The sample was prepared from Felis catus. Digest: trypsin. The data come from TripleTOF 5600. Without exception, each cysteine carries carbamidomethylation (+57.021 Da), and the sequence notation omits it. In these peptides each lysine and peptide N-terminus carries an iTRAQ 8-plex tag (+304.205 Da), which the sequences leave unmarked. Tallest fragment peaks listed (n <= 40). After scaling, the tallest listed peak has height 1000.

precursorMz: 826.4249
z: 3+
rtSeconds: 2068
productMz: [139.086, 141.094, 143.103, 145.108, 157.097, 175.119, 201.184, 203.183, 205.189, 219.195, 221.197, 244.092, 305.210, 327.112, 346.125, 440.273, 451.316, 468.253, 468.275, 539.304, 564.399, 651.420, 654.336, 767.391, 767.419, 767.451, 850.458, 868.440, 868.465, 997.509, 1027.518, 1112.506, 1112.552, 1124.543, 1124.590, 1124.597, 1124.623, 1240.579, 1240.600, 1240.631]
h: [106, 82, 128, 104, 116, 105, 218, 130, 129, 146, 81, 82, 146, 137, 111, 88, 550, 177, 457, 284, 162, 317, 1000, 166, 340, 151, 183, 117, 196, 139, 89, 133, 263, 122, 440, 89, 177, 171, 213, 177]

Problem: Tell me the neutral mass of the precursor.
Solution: It is 2476.253 Da, since (m/z − 1.00728) × 3 gives that value.

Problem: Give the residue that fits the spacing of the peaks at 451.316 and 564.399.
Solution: The spacing of 113.083 matches leucine or isoleucine (L/I), whose residue mass is 113.084.

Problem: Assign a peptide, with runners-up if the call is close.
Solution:
1) YADLTEDQLPSCESLK, probability 99%

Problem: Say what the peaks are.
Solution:
mz,ion
244.092,internal DQ
305.210,whole tag
346.125,internal TED
440.273,a1
451.316,y1
468.275,b1
539.304,b2
564.399,y2
651.420,y3
654.336,b3
767.419,b4
850.458,b5-18
868.465,b5
997.509,b6
1027.518,y6
1112.552,b7
1124.590,y7
1240.600,b8